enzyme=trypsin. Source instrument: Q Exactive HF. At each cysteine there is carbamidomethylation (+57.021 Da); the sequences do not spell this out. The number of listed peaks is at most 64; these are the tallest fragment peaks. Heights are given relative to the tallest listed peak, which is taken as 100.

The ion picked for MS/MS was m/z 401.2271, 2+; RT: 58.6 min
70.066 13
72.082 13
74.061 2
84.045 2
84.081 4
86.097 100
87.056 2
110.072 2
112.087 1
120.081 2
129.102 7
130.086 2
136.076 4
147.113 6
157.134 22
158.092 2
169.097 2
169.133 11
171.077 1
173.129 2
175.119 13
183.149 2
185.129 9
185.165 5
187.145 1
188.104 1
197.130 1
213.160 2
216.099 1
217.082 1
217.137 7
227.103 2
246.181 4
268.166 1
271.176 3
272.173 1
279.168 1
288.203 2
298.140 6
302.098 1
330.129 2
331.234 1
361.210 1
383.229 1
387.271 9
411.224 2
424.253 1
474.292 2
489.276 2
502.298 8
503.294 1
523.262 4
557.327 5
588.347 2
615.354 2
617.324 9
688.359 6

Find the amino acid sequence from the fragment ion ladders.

Since the precursor at m/z 401.2271 has charge 2+, its neutral mass is 800.440 Da.

y series (read from the C-terminus; start 19.018, water plus a proton):
y1 175.119: +156.101 = R
y2 288.203: +113.084 = L/I
y3 387.271: +99.068 = V
y4 502.298: +115.027 = D
y5 617.324: +115.026 = D
y6 688.359: +71.035 = A
The last y ion falls 113.09 short of MH+, which corresponds to L/I

Result: LADDVLR, 800.439 Da (calculated). Telling L from I takes more than these masses.

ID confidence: almost certain, 99%
Fragment annotation: 86.097 L/I immonium | 157.134 a2 | 175.119 y1 | 72.082 V immonium | 617.324 y5 | 185.129 b2 | 387.271 y3 | 502.298 y4 | 688.359 y6 | 185.165 internal-VL-CO | 271.176 y2-NH3 | 158.092 y1-NH3 | 213.160 internal-VL | 288.203 y2 | 330.129 internal-DDV | 302.098 internal-ADD | 112.087 R-NH3 immonium